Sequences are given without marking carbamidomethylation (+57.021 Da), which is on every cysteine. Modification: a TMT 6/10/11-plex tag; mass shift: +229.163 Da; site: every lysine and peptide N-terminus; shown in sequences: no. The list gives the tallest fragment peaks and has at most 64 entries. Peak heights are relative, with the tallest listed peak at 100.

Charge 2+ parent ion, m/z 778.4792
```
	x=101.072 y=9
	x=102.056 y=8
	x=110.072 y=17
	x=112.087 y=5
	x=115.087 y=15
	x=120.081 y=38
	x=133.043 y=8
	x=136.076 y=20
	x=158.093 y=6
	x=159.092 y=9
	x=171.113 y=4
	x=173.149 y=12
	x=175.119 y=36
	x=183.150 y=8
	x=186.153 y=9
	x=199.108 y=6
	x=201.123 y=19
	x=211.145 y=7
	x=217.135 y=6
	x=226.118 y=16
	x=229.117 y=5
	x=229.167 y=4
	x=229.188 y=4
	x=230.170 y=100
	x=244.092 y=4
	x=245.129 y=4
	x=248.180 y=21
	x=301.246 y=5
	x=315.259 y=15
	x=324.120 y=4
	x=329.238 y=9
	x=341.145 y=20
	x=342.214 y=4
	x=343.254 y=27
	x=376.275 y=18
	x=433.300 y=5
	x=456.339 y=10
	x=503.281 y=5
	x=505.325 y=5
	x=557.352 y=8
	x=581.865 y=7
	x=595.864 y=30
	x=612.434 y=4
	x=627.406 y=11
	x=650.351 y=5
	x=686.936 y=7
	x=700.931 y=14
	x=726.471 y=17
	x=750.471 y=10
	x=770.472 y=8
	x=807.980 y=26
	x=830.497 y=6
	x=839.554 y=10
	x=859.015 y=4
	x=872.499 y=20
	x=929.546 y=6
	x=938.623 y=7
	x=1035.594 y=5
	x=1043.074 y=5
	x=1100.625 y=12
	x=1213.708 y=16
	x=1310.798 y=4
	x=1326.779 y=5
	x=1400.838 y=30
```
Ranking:
* LLGNVLVCVLAR: 99%
Modifications: only the fixed ones
Chemical formula: C67[13C]4H127N18[15N]O17S
Precursor error: -2.8 ppm
Precursor neutral mass: 1554.944 Da
Labelled peaks: y1 175.119, y7 830.497, y10 1100.625, y11 1213.708, b1 343.254, b2 456.339, b4 627.406, b5 726.471, b6 839.554, b7 938.623, b10 1310.798, y1-NH3 158.093, y3-NH3 342.214, a1 315.259, immonium R-NH3 112.087, immonium C(cam) 133.043, tag ion 230.170

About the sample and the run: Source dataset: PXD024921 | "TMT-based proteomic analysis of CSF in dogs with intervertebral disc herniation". The sample analysed here came from Canis lupus familiaris. Experimental condition: material: cerebrospinal fluid; multiplexed groups: intervertebral disc herniation and healthy control, with pooled internal standard. The proteins underwent trypsin digestion. Instrument for these spectra: Q Exactive Plus.